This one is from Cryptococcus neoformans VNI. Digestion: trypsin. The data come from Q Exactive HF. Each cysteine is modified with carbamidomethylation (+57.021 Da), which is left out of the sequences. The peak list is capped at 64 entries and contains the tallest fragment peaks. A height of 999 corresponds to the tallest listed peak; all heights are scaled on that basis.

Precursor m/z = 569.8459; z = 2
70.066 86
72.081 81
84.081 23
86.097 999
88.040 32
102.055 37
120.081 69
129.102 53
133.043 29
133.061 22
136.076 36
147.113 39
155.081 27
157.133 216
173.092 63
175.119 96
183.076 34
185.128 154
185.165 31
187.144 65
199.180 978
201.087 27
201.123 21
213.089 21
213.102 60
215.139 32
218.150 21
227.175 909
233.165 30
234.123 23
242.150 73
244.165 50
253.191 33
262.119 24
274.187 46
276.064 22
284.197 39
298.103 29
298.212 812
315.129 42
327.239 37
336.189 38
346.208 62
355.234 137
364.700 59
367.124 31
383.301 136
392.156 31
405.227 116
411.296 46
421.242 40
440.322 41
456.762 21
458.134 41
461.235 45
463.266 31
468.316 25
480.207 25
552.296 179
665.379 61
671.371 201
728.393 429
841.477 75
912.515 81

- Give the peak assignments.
  * 147.113 = y1 +K
* 218.150 = y2 +A
* 346.208 = y3 +Q
* 461.235 = y4 +D
* 671.371 = y6 +PL
* 336.189 = y6^2+
* 728.393 = y7 +G
* 364.700 = y7^2+
* 841.477 = y8 +I
* 421.242 = y8^2+
* 912.515 = y9 +A
* 456.762 = y9^2+
* 227.175 = b2 +LL
* 298.212 = b3 +A
* 411.296 = b4 +I
* 468.316 = b5 +G
* 129.102 = y1-H2O
* 201.123 = y2-NH3
* 199.180 = a2
* 383.301 = a4
* 440.322 = a5
* 155.081 = int(GP)
* 157.133 = int(LA-CO)
* 185.128 = int(LA)
* 242.150 = int(AIG)
* 315.129 = int(DQA)
* 355.234 = int(LAIG)
* 70.066 = imm. P
* 84.081 = imm. K-NH3
* 86.097 = imm. L/I
* 88.040 = imm. D

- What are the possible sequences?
  LLAIGPLDQAK (high, 99%)